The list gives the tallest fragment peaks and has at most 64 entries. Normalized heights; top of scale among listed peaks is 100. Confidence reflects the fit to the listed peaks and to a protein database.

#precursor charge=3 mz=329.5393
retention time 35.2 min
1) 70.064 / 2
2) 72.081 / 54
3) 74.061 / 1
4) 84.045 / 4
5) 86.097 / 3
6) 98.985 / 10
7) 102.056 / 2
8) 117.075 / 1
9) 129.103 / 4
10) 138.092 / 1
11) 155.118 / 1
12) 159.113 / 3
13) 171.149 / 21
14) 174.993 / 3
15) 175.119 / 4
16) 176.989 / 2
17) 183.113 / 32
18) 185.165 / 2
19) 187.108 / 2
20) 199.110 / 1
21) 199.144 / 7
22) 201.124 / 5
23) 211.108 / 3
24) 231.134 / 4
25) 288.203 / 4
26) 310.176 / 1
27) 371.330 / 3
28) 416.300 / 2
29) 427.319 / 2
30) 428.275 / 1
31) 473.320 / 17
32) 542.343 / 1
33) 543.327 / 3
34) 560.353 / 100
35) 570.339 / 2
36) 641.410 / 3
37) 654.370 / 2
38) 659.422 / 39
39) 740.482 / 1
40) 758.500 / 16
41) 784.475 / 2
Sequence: EVVVSGKLR
Probability correct: 0.99
Mods: none; Error: +4.1 ppm; From protein: Small ribosomal subunit protein uS3 (RPS3, P23396); Taxon: Homo sapiens; Precursor neutral mass: 985.596 Da
Fragment annotation: 72.081 imm(V); 84.045 imm(E-H2O); 86.097 imm(L/I); 102.056 a1; 159.113 int. VS-CO; 171.149 int. VV-CO; 175.119 y1; 187.108 int. VS; 199.144 int. VV; 201.124 a2; 211.108 b2-H2O; 288.203 y2; 310.176 b3-H2O; 416.300 y3; 473.320 y4; 542.343 y5-H2O; 543.327 y5-NH3; 560.353 y5; 641.410 y6-H2O; 659.422 y6; 740.482 y7-H2O

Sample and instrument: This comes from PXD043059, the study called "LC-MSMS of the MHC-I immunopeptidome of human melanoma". organism=Homo sapiens. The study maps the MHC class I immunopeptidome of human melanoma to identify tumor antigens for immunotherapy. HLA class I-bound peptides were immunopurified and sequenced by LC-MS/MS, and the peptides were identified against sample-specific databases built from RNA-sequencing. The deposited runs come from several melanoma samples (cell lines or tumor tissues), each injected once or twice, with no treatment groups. Recorded for this sample: extract: MHC class I immunoprecipitated peptides. The samples were not digested with a protease. Acquired on orbitrap.